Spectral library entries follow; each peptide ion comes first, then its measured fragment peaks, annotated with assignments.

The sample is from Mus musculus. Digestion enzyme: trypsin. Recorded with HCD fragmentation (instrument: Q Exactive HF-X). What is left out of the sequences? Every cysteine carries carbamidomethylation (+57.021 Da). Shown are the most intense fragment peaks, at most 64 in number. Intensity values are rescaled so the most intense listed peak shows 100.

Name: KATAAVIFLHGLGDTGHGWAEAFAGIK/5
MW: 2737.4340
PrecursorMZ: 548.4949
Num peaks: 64
102.056 17 immonium E
110.072 15 immonium H
120.081 91 immonium F
126.055 4
129.103 36 y1-H2O
130.086 5 y1-NH3
136.076 4
147.113 13 y1
159.092 8 immonium W
199.181 5
217.133 5
228.172 5
233.166 4
243.134 5
245.130 5
260.196 4 y2
287.161 32
303.945 11
317.218 14 y3
335.687 100
372.226 4 b4
388.255 23 y4
409.224 5
443.262 20 b5
476.263 28
478.302 5
535.326 13 y5
542.330 14 b6
573.315 82
582.983 7 b18+++
586.298 5
601.262 5
606.360 12 y6
608.632 7 y18+++
635.673 6
645.007 5 b19+++
655.411 4 b7
668.687 6 b20+++
669.019 17
670.368 70
695.348 10 y20+++
699.380 6
711.704 12 b21+++
729.363 4
733.045 9 y21+++
735.392 11
735.716 4
740.514 5
748.329 5
757.353 5
766.409 4
799.913 5
800.420 8
817.430 11
828.428 27
843.916 6 y17++
844.409 9
869.562 4
876.429 4
904.425 5
912.449 5 y18++
912.939 4
947.493 5
975.493 30 y9-NH3
Confidence: confident